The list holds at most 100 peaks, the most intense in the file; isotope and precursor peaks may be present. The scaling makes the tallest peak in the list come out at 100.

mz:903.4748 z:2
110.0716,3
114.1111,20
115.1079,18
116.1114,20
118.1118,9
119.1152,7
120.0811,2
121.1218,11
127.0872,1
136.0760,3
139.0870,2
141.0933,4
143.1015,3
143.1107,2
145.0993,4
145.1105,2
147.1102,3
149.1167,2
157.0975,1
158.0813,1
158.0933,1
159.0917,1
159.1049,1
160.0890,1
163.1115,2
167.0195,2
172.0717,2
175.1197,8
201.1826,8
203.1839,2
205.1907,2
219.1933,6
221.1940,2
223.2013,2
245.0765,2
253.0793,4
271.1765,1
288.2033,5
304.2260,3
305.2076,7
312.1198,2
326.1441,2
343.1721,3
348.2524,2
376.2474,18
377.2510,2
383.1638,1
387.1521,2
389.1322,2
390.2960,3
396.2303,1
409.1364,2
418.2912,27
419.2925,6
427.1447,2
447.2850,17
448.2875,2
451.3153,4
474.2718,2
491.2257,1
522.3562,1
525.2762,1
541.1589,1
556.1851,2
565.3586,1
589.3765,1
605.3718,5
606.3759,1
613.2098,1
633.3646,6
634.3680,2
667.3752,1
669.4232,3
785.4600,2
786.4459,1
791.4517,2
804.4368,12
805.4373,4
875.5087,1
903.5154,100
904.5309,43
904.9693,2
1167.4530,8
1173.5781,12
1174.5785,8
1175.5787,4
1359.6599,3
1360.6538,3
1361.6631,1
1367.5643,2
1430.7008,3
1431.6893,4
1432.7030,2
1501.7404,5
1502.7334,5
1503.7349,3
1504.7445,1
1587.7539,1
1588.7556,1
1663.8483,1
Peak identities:
175.12  y_1
288.20  y_2
474.27  y_4
785.46  y_7
1173.58  y_10
1359.66  y_11
1430.70  y_12
376.25  b_1
447.29  b_2
633.36  b_3
158.09  y_1-NH3
271.18  y_2-NH3
348.25  a_1
605.37  a_3
389.13  int PMC[Carbamidomethyl]
159.09  imm(W)
114.11  reporter
115.11  reporter
116.11  reporter
118.11  reporter
119.12  reporter
121.12  reporter
377.25  b_1 isotope
448.29  b_2 isotope
606.38  a_3 isotope
634.37  b_3 isotope
1174.58  y_10 isotope
1175.58  y_10 2nd isotope
1360.65  y_11 isotope
1361.66  y_11 2nd isotope
Rank 1: [iTRAQ8plex]-AAWPMC[Carbamidomethyl]PTIGEIR
Conf.: 99%
Modified residues: an iTRAQ 8-plex tag on the N-terminus and carbamidomethylation on C6
Calculated mass: 1804.9271 Da
Precursor error: +4.4 ppm
Explained intensity: 36%
Bond coverage: 7 of 12
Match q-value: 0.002
Order taken from the database: P4-C6, P7-I9, G10-E11

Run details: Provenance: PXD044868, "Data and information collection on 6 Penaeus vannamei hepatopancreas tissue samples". The origin of the sample is Penaeus vannamei. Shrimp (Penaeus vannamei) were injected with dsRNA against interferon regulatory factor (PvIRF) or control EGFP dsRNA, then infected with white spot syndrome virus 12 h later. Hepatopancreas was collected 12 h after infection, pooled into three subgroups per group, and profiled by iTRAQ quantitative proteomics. Sample details: material: hepatopancreas; treatment: white spot syndrome virus infection; time: 12 h post infection. The proteins underwent trypsin digestion. Spectrometer: Q Exactive HF.